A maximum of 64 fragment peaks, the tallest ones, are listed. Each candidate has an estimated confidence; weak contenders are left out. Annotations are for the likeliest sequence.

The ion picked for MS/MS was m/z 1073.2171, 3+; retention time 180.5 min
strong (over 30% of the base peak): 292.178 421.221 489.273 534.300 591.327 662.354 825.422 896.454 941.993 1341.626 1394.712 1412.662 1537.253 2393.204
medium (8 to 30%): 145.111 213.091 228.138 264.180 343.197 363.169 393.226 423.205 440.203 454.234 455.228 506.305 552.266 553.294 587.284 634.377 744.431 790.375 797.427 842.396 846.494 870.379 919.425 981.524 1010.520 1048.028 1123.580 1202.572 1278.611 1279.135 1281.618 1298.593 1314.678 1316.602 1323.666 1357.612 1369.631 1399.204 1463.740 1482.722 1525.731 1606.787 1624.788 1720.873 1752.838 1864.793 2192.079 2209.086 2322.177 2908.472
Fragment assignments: y4 (489.27), b5 (662.35), b4 (591.33), y10-NH3 (1341.63), b7 (896.45), b2 (421.22), y20 (2393.20), b6 (825.42), y15++ (941.99), b3 (534.30), b1 (292.18), y11-NH3 (1412.66), y18 (2209.09), a2 (393.23), y12-NH3 (1525.73), a6 (797.43), y6 (790.38), y19 (2322.18), y14-NH3 (1752.84), y25++ (1463.74), b9 (1123.58), y5-NH3 (587.28), y7 (919.43), a1 (264.18), y17++ (1048.03), y24++ (1399.20), PDIQV internal (553.29), a3 (506.31), y13-NH3 (1624.79), y18-NH3 (2192.08), PWREWD internal (870.38), y25-H2O (2908.47)
Assignment: (itraq4)-FELGAYALNPDIQVIAPWREWDLNSR (99%)
Formula: C146[13C]3H221N38[15N]O41
Monoisotopic mass: 3216.6478 Da
Explained intensity: 68%
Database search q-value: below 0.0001
Source protein: Argininosuccinate synthase (argG, A0A2W1KJF1)
Residues: 127-152
Taxon: Acidithiobacillus ferrooxidans
Stretches of unproven order: P10-D11, I12-R19, W21-D22, L23-R26

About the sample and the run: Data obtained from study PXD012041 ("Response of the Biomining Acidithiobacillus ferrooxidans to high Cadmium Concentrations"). The sample analysed here came from Acidithiobacillus ferrooxidans ATCC 53993. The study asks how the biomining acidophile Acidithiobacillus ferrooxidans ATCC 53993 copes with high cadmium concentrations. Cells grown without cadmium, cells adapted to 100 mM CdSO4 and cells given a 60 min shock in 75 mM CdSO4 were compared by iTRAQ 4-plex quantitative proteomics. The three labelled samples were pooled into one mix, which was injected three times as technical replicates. The sample: strain: ATCC 53993; material: cells; itraq mix: control (114), adapted to 100 mM CdSO4 (115), 60 min shock in 75 mM CdSO4 (116). Proteins were proteolysed with trypsin. Mass spectrometer used: TripleTOF 5600.